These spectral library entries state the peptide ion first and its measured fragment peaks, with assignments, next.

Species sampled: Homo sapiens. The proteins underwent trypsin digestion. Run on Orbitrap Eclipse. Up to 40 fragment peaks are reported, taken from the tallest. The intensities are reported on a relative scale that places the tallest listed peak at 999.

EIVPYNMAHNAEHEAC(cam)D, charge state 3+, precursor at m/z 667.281
197.1287, Intensität 51 int(VP)
214.1189, Intensität 26
215.1393, Intensität 266 a2
225.1236, Intensität 42 b2-H2O
233.1288, Intensität 38
239.0952, Intensität 21
243.1342, Intensität 260 b2
260.1245, Intensität 22
294.0758, Intensität 71 y2
296.1973, Intensität 39
324.1922, Intensität 68 b3-H2O
342.2029, Intensität 59 b3
355.0705, Intensität 37
359.0290, Intensität 99
375.1670, Intensität 45 int(PYN)
429.0895, Intensität 87
443.2258, Intensität 21
499.8723, Intensität 22
509.2039, Intensität 29
553.5500, Intensität 444 y14+++
583.2467, Intensität 27
586.5726, Intensität 72 y15+++
631.2151, Intensität 39 y5
643.3058, Intensität 22
647.7683, Intensität 76
658.3292, Intensität 32
683.2870, Intensität 93
699.7630, Intensität 61 y12++
763.3022, Intensität 61
781.2947, Intensität 73 y13++
820.8162, Intensität 35 y14-H2O++
821.3133, Intensität 53 y14-NH3++
829.8214, Intensität 999 y14++
879.3555, Intensität 222 y15++
884.4487, Intensität 23
908.8887, Intensität 42
945.3383, Intensität 38 y8
1028.4276, Intensität 33
1082.3976, Intensität 46 y9
1153.4346, Intensität 27 y10
Match probability: 99%

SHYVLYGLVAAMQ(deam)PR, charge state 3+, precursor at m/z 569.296
171.1127, Intensität 48 int(GL)
200.1393, Intensität 42
225.0982, Intensität 51 b2
255.1452, Intensität 62 y2-NH3
272.1717, Intensität 277 y2
337.6681, Intensität 38 y6++
387.2024, Intensität 59 y7++
388.1617, Intensität 83 b3
396.7056, Intensität 38
401.2144, Intensität 101 y3
410.7030, Intensität 71 b7++
453.2477, Intensität 85
455.3102, Intensität 48
467.2451, Intensität 203 b8++
487.2300, Intensität 103 b4
516.7793, Intensität 216 b9++
531.2709, Intensität 86
532.2547, Intensität 400 y4
552.2978, Intensität 130 b10++
587.8160, Intensität 34 b11++
600.3140, Intensität 127 b5
602.3080, Intensität 122
603.2917, Intensität 641 y5
652.3051, Intensität 51
657.3355, Intensität 45
673.3449, Intensität 202
674.3290, Intensität 999 y6
698.3438, Intensität 47
754.8856, Intensität 95
763.3771, Intensität 77 b6
765.3883, Intensität 37
770.4195, Intensität 47
772.4134, Intensität 58
773.3973, Intensität 259 y7
792.4035, Intensität 33 a7
820.3986, Intensität 704 b7
905.4875, Intensität 109 a8
909.6127, Intensität 100
933.4823, Intensität 841 b8
1032.5507, Intensität 128 b9
Match probability: 99%

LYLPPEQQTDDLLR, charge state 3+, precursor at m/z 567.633
175.1186, Intensität 76 y1
181.5404, Intensität 71
183.1488, Intensität 49 int(LP-CO)
211.1437, Intensität 44 int(LP)
227.1022, Intensität 34 int(PE)
240.0974, Intensität 38
249.1593, Intensität 466 a2
277.1541, Intensität 625 b2
288.2025, Intensität 57 y2
324.1548, Intensität 162 int(PPE)
355.1606, Intensität 46 int(PEQ)
366.6974, Intensität 35 y6++
390.2381, Intensität 202 b3
401.2864, Intensität 125 y3
402.2017, Intensität 60
421.7217, Intensität 41 y7-H2O++
431.8852, Intensität 38
452.2132, Intensität 79 int(PPEQ)
477.2374, Intensität 36
485.7505, Intensität 82 y8-H2O++
487.2906, Intensität 92 b4
516.3129, Intensität 146 y4
580.2713, Intensität 75 int(PPEQQ)
584.3431, Intensität 68 b5
598.7979, Intensität 66 y10-H2O++
607.8029, Intensität 180 y10++
631.3396, Intensität 322 y5
647.3240, Intensität 413 y11-H2O++
656.3291, Intensität 999 y11++
681.3190, Intensität 38 int(PPEQQT)
684.3587, Intensität 77
703.8658, Intensität 62 y12-H2O++
712.8711, Intensität 177 y12++
732.3870, Intensität 530 y6
841.4433, Intensität 78 b7
843.4195, Intensität 71 y7-NH3
860.4448, Intensität 238 y7
971.4771, Intensität 49 y8-NH3
988.5033, Intensität 67 y8
1214.5975, Intensität 120 y10
Match probability: 99%

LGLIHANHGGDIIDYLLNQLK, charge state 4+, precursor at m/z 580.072
181.5416, Intensität 144
239.0944, Intensität 30
243.1082, Intensität 41 int(NQ)
251.1020, Intensität 39
260.1963, Intensität 41 y2
284.1962, Intensität 49 b3
308.1942, Intensität 47 y5++
355.0693, Intensität 38
356.0694, Intensität 75
356.1921, Intensität 82 int(LNQ)
357.0663, Intensität 76
358.0664, Intensität 79
364.7362, Intensität 44 y6++
375.0769, Intensität 31
388.2547, Intensität 36 y3
476.2516, Intensität 46 b14+++
476.5864, Intensität 48 b14+++ isotope
485.2710, Intensität 31 y4-NH3
502.2973, Intensität 317 y4
543.2769, Intensität 429 b11++
557.2823, Intensität 69
585.8214, Intensität 149
598.3543, Intensität 38 y5-NH3
599.8187, Intensität 342 b12++
615.3812, Intensität 775 y5
656.3608, Intensität 77 b13++
656.8620, Intensität 84 b13++ isotope
657.3317, Intensität 35
713.8740, Intensität 999 b14++
728.4649, Intensität 237 y6
781.4080, Intensität 83
781.9095, Intensität 91
786.8965, Intensität 65 b15-NH3++
795.4052, Intensität 353 b15++
851.9469, Intensität 110 b16++
891.5278, Intensität 89 y7
1006.5544, Intensität 108 y8
1030.4677, Intensität 47
1085.5448, Intensität 46 b11
1426.7406, Intensität 32 b14
Match probability: 99%